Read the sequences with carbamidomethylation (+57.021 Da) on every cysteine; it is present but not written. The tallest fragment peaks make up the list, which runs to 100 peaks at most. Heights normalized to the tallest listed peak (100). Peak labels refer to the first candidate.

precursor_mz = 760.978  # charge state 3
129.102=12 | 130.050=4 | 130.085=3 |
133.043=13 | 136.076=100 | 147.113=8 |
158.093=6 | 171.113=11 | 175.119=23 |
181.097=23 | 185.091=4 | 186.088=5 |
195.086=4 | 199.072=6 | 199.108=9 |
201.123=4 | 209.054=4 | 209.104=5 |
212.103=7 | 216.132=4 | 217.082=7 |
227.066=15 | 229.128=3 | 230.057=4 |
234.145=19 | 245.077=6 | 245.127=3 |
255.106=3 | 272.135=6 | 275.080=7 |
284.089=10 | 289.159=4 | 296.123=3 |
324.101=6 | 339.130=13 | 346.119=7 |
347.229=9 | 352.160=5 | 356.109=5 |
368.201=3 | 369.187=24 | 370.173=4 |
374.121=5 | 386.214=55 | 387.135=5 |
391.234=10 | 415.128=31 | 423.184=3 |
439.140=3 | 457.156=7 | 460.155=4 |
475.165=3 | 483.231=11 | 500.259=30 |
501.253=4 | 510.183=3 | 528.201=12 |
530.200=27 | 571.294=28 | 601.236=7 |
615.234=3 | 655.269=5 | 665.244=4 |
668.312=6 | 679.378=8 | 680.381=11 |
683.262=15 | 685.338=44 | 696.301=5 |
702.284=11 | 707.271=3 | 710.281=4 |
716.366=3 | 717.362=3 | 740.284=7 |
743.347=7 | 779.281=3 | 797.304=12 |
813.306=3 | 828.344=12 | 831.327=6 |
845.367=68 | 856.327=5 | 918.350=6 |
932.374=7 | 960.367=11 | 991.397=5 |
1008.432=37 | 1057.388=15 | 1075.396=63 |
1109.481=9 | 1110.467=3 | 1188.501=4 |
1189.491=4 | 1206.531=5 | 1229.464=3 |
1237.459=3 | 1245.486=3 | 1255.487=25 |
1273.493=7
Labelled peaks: y1 = 175.12, y2 = 289.16, y3 = 386.21, y4 = 500.26, y5 = 571.29, y6 = 685.34, y7 = 845.37, y7^2 = 423.18, y8 = 1008.43, y9 = 1109.48, y10 = 1206.53, b2 = 245.08, b3 = 374.12, b4 = 475.17, b6 = 683.26, b7 = 740.28, b8 = 797.30, b9 = 960.37, b10 = 1075.40, b12 = 1273.49, y1-NH3 = 158.09, y2-NH3 = 272.14, y3-H2O = 368.20, y3-NH3 = 369.19, y4-NH3 = 483.23, y6-NH3 = 668.31, y7-NH3 = 828.34, y8-NH3 = 991.40, b2-H2O = 227.07, b3-H2O = 356.11, b4-H2O = 457.16, b6-H2O = 665.24, b10-H2O = 1057.39, b12-H2O = 1255.49, a1 = 130.05, a2 = 217.08, a6 = 655.27, a9 = 932.37, internal PT-CO = 171.11, internal PT-H2O = 181.10, internal NA = 186.09, internal HG = 195.09, internal PT = 199.11, internal AH = 209.10, internal NP = 212.10, internal CN = 275.08, internal YC = 324.10, internal CNA = 346.12, immonium C(cam) = 133.04, immonium Y = 136.08
Top candidate: (ac)-DSETAHGGYDPTYCNANPNR (85%)
Modified residues: acetylation on the N-terminus
Backbone bonds with an ion: 17 of 19
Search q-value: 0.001
Protein match: Glycine reductase complex selenoprotein GrdB2 (grdB-2, Q73KU8)
Location: 268-287
Protein's organism: Treponema denticola
Neutral mass: 2279.912 Da

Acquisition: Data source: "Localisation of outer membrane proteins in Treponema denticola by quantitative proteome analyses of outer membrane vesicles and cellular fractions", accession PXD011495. Taxonomy: Treponema denticola ATCC 35405. The proteins were cleaved with trypsin. Acquisition was done on Q Exactive.